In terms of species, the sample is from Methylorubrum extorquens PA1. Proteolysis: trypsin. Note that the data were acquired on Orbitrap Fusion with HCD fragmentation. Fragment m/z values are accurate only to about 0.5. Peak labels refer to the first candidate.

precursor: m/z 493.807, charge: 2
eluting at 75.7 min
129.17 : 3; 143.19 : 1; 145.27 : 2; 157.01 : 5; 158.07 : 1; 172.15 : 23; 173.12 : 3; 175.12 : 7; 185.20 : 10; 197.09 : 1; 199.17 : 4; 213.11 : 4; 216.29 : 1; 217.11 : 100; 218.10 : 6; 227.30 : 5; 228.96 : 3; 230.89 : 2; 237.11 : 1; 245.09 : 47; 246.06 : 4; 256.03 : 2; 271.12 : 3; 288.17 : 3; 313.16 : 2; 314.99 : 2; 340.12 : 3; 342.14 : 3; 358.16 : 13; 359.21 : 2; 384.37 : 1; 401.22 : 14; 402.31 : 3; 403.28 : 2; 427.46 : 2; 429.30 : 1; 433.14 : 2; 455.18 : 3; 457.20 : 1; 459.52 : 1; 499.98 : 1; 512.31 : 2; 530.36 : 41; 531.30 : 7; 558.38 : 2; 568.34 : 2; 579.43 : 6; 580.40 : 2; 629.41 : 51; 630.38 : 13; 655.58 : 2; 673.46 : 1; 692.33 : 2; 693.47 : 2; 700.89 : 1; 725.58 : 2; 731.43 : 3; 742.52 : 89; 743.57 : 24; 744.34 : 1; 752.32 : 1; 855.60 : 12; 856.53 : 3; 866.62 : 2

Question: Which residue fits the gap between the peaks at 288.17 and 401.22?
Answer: The step is 113.05; leucine or isoleucine (L/I) has residue mass 113.08 and matches it.

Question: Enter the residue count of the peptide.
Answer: A total of 8 residues.

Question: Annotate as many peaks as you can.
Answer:
175.12	y1
217.11	a2
245.09	b2
271.12	y2-17
288.17	y2
340.12	b3-18
358.16	b3
359.21	b3 13C
401.22	y3
402.31	y3 13C
530.36	y4
531.30	y4 13C
568.34	b5-18
629.41	y5
630.38	y5 13C
742.52	y6
743.57	y6 13C
855.60	y7
856.53	y7 13C

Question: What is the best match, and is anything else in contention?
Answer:
- MLLVEIIR [0.99]

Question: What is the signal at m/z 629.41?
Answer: m/z 629.41 is y5: the last 5 residues (VEIIR), charge 1+.